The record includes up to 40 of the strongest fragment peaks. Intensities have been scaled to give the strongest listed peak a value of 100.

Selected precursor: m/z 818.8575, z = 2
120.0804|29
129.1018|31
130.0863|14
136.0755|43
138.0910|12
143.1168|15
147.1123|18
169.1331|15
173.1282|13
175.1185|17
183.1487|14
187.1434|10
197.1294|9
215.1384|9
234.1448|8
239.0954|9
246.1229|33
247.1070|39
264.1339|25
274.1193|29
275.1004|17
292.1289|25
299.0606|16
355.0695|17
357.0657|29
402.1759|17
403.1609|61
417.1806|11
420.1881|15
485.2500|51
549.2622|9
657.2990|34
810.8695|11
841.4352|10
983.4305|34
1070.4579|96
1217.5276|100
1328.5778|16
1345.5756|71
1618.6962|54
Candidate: QYQFSYYGDFYR
Posterior probability: 0.99
Other candidates: none found
Molecular formula: C79H97N17O22
Matched intensity: 61%
Bond coverage: 7 of 11
Neutral mass: 1635.700 Da
What each peak is: 175.1185 [y1], 485.2500 [y3], 657.2990 [y5], 983.4305 [y7], 1070.4579 [y8], 1217.5276 [y9], 1345.5756 [y10], 292.1289 [b2], 420.1881 [b3], 274.1193 [b2-H2O], 275.1004 [b2-NH3], 402.1759 [b3-H2O], 403.1609 [b3-NH3], 264.1339 [a2], 120.0804 [imm. F], 136.0755 [imm. Y]

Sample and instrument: organism=Flavobacterium johnsoniae. Experimental condition: strain: CJ1827 (streptomycin-resistant derivative of ATCC 17061); material: cell lysate; medium: Casitone Yeast Extract (CYE); extract: anti-GFP co-immunoprecipitation after DSSO cross-linking. Enzymatic digestion was performed using trypsin. For these measurements the instrument was Q Exactive Plus. Note that fragments of known charge are reported as if singly charged.